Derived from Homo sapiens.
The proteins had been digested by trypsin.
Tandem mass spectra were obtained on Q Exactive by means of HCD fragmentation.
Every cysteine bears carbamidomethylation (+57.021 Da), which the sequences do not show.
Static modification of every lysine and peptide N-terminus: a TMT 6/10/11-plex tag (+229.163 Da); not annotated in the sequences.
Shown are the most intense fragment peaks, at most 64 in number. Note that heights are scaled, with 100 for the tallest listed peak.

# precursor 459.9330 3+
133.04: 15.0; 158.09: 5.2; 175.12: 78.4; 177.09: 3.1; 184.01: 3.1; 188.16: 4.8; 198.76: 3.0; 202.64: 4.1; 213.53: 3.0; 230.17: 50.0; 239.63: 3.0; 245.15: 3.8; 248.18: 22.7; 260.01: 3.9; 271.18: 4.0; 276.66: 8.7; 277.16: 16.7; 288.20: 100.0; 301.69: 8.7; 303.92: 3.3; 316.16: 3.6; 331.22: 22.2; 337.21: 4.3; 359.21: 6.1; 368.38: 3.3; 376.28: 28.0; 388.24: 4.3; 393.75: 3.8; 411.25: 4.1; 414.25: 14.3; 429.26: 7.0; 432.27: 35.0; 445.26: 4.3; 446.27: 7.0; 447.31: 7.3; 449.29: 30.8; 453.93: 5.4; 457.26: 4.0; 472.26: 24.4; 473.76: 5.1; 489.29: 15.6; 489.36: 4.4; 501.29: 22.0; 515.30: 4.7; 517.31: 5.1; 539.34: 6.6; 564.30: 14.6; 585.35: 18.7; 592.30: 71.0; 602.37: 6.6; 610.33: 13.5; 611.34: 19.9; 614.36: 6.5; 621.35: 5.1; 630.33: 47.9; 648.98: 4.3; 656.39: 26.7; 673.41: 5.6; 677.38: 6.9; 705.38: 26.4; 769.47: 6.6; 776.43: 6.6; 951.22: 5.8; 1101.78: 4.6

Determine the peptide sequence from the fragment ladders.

The precursor m/z of 459.9330 at charge 3+ translates to a neutral mass of 1376.777 Da.

From a start of water plus a proton (19.018), the y ions read from the C-terminal end:
y1 175.12: +156.10 = R
y(n) 489.29: +314.17 = a stretch that the mass alone does not identify
y(n) 602.37: +113.08 = L/I
y(n) 673.41: +71.04 = A
MH+ minus the last y ion: 704.37 = a stretch that the mass alone does not identify

From the N-terminus, the b series, with one proton (1.007) as its origin:
b1 331.22: +330.21 = T with the terminal +229.16
b2 432.27: +101.05 = T
b3 592.30: +160.03 = C(+57.02)
b4 705.38: +113.08 = L/I

These singly charged ions give only part of the sequence: TTCLAL[314.17 Da]R. Each L may be isoleucine.

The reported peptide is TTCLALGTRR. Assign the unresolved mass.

Gap 314.17 -> GTR (314.170)
Whole peptide: calculated 1376.776 Da, measured 1376.777.

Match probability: 0.85
Close rivals: TTCLALTGRR: 0.15
Assigned peaks (best match): 133.04 = imm C(cam) | 158.09 = y1-17 | 175.12 = y1 | 230.17 = intact tag | 245.15 = y4^2 | 301.69 = y5^2 | 331.22 = b1 | 337.21 = y6^2 | 393.75 = y7^2 | 414.25 = b2-18 | 432.27 = b2 | 453.93 = precursor-18^3 | 472.26 = y4-17 | 473.76 = y8^2 | 489.29 = y4 | 564.30 = a3 | 585.35 = y5-17 | 592.30 = b3 | 602.37 = y5 | 656.39 = y6-17 | 673.41 = y6 | 677.38 = a4 | 705.38 = b4 | 769.47 = y7-17